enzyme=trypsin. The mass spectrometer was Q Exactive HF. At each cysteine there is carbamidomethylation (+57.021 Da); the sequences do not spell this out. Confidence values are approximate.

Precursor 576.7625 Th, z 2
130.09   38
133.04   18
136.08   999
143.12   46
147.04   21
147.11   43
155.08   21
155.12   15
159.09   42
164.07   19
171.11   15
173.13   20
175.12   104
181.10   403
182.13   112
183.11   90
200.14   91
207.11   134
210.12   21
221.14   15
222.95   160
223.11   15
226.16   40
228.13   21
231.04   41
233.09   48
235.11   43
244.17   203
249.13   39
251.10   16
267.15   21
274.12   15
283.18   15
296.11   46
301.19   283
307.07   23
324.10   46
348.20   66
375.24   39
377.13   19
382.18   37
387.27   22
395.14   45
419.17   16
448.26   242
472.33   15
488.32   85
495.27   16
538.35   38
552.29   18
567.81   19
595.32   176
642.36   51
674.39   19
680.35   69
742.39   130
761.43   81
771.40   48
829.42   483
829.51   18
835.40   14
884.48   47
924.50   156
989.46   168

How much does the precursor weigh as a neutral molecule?
Applying (m/z − 1.00728) × 2 yields 1151.510 Da.

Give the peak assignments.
{"130.09": "y1-NH3", "133.04": "immonium C(cam)", "136.08": "immonium Y", "147.11": "y1", "155.08": "GP internal", "207.11": "SF-CO internal", "226.16": "y2-H2O", "235.11": "SF internal", "244.17": "y2", "283.18": "y3-H2O", "296.11": "a2", "301.19": "y3", "324.10": "b2", "377.13": "CSF-H2O internal", "382.18": "SFF internal", "395.14": "CSF internal", "448.26": "y4", "595.32": "y5", "742.39": "y6", "829.42": "y7", "989.46": "y8"}

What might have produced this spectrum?
  YCSFFFGPK [very high]

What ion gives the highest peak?
The signal at m/z 136.08 is annotated immonium Y: the immonium ion of tyrosine.